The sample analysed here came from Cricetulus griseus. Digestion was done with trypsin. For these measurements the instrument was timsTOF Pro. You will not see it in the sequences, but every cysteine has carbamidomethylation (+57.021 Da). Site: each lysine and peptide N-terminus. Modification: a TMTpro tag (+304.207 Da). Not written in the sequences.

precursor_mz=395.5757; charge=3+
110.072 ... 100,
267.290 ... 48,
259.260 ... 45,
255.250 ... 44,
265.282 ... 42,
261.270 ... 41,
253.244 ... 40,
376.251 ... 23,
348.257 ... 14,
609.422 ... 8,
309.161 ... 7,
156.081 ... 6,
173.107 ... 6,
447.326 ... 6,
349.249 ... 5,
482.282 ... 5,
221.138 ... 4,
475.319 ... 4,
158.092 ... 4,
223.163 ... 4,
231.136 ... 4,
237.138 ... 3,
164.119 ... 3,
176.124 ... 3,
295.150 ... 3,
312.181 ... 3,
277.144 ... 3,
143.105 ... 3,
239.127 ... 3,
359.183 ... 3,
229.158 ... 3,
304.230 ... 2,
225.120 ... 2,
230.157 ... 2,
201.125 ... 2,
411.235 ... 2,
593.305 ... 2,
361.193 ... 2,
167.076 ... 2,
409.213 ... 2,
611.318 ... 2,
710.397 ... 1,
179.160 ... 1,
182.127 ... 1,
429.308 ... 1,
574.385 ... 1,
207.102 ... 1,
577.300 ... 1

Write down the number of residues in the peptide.
8 residues long.

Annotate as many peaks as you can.
312.181,y2
482.282,y4
611.318,y5
710.397,y6
376.251,b1
475.319,b2
574.385,b3
158.092,y1-NH3
295.150,y2-NH3
593.305,y5-H2O
348.257,a1
447.326,a2
110.072,immonium H

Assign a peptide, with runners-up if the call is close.
AVVEAVHR
Match probability: 0.95